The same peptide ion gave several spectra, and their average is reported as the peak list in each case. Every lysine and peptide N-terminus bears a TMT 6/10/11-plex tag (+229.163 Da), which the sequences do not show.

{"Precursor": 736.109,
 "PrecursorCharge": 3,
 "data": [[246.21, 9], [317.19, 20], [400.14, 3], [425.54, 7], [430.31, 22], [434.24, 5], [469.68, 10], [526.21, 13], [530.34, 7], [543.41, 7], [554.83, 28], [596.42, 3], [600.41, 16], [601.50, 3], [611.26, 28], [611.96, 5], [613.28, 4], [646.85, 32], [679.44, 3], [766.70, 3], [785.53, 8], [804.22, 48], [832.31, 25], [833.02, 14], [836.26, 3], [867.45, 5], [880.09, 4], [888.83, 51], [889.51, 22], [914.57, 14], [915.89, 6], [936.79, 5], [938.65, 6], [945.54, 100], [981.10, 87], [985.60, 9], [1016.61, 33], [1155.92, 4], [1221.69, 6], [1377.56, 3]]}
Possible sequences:
* GIPVATVAIGIAENAGLLAAR (near certain, 99%)
Modified residues: only the fixed ones
Intensity explained: 83%
Residues whose order the peaks leave open: G1-V4, A5-V7, I9-G10, N14-A15
Identified fragments: y2 = 246.21, y3 = 317.19, y4 = 430.31, y5 = 543.41, b10^2 = 554.83, b4 = 596.42, y6 = 600.41, y6+i = 601.50, b11^2 = 611.26, b12^2 = 646.85, y8 = 785.53, b15^2 = 804.22, b16^2 = 832.31, b7 = 867.45, b17-H2O^2 = 880.09, b17^2 = 888.83, y9 = 914.57, b18-H2O^2 = 936.79, b8 = 938.65, b18^2 = 945.54, b19^2 = 981.10, y10 = 985.60, b20^2 = 1016.61, b11 = 1221.69

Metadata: The sample under study is from Zea mays. The fragmentation method was CID. Fragments were measured at unit resolution, so match them within 0.5 m/z.